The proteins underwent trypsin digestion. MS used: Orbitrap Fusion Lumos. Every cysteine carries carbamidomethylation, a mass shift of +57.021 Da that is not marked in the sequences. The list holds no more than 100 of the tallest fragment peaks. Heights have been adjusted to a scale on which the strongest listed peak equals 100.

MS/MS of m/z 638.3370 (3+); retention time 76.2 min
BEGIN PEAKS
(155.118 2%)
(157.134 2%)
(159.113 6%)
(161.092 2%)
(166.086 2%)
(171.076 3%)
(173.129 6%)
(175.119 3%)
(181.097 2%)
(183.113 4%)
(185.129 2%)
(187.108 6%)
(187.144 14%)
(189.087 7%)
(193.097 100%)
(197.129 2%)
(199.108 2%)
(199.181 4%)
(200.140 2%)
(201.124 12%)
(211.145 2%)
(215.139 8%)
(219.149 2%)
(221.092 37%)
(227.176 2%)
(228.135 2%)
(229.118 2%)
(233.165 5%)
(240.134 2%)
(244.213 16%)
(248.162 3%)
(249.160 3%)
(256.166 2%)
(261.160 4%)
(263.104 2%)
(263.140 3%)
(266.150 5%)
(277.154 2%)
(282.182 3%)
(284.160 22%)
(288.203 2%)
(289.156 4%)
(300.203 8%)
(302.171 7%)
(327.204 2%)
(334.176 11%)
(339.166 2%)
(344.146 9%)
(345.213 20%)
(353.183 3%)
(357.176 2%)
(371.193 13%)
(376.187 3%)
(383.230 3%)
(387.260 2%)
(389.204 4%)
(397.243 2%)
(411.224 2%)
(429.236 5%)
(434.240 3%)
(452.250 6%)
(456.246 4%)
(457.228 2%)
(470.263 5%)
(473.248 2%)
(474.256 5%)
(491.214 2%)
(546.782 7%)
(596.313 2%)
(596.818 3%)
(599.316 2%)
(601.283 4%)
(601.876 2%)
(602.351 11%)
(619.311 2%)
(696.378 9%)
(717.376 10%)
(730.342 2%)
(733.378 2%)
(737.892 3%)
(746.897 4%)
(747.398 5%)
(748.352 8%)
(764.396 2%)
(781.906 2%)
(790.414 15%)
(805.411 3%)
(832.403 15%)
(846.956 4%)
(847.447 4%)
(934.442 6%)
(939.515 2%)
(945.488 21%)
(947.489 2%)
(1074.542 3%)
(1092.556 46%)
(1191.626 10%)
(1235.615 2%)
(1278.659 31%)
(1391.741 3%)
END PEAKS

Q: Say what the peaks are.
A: 159.113 (internal SV-CO) | 161.092 (internal ST-CO) | 171.076 (internal ST-H2O) | 173.129 (internal LS-CO) | 181.097 (internal PT-H2O) | 183.113 (internal LS-H2O) | 187.108 (internal SV) | 187.144 (internal TI-CO) | 189.087 (internal ST) | 193.097 (a2) | 197.129 (internal TI-H2O) | 199.108 (internal PT) | 201.124 (internal LS) | 215.139 (internal TI) | 221.092 (b2) | 229.118 (y4-NH3(2+)) | 233.165 (internal FL-CO) | 248.162 (y2) | 249.160 (internal YL-CO) | 261.160 (internal FL) | 277.154 (internal YL) | 284.160 (internal LST-H2O) | 302.171 (internal LST) | 327.204 (y3-H2O) | 334.176 (b3) | 344.146 (internal LDD) | 345.213 (y3) | 376.187 (internal FLD) | 389.204 (internal STIS) | 456.246 (y4-H2O) | 457.228 (y4-NH3) | 473.248 (y8(2+)) | 474.256 (y4) | 491.214 (internal FLDD) | 546.782 (y9(2+)) | 596.313 (y10(2+)) | 596.818 (y10(2+) M+1) | 602.351 (y5) | 696.378 (y12(2+)) | 717.376 (y6) | 737.892 (y13-H2O(2+)) | 746.897 (y13(2+)) | 747.398 (y13(2+) M+1) | 781.906 (y14-NH3(2+)) | 790.414 (y14(2+)) | 832.403 (y7) | 846.956 (y15(2+)) | 945.488 (y8) | 1074.542 (y9-H2O) | 1092.556 (y9) | 1191.626 (y10) | 1278.659 (y11) | 1391.741 (y12)

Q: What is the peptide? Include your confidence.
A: GYLSTISVFLDDKEPTK (confidence 99%)

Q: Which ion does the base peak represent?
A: The peak at m/z 193.097 is a2: the first 2 residues (GY), charge 1+, minus CO.

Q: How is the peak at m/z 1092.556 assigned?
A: The signal at m/z 1092.556 corresponds to y9, namely the last 9 residues (FLDDKEPTK), charge 1+.

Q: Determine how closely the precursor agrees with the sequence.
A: The calculated value is m/z 638.3349, and the resulting error is +3.2 ppm.